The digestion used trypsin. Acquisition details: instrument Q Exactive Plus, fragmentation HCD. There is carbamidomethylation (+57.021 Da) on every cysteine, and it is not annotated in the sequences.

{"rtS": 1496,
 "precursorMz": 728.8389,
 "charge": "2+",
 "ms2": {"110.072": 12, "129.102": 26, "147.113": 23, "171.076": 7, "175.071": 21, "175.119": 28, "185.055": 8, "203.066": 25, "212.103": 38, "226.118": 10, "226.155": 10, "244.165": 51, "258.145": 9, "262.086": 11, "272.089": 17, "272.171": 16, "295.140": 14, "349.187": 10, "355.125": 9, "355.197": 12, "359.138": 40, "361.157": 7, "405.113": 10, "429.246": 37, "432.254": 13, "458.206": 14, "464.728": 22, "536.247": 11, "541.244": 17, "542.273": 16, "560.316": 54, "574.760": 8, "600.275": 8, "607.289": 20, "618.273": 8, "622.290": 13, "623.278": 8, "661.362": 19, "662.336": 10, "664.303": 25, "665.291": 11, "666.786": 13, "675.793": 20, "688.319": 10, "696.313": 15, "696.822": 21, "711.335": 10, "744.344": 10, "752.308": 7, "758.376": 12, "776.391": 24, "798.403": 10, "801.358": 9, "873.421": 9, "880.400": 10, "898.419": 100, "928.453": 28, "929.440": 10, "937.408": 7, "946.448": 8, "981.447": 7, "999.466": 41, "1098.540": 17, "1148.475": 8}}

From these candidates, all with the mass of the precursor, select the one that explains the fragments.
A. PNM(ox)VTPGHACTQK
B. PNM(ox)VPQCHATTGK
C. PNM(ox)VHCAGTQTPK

Answer: A (PNM(ox)VTPGHACTQK). Matched ions (b and y): 10 for A, 7 for B and 8 for C.

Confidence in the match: firm, 99%
Explained peaks: 110.072 imm. H, 129.102 y(1)-H2O, 147.113 y(1), 212.103 b(2), 258.145 y(2)-NH3, 295.140 b(3)-CH4SO, 355.197 VTPG internal, 359.138 b(3), 458.206 b(4), 536.247 y(4), 541.244 b(5)-H2O, 607.289 y(5), 744.344 y(6), 880.400 y(8)-H2O, 898.419 y(8), 981.447 y(9)-H2O, 999.466 y(9), 1098.540 y(10)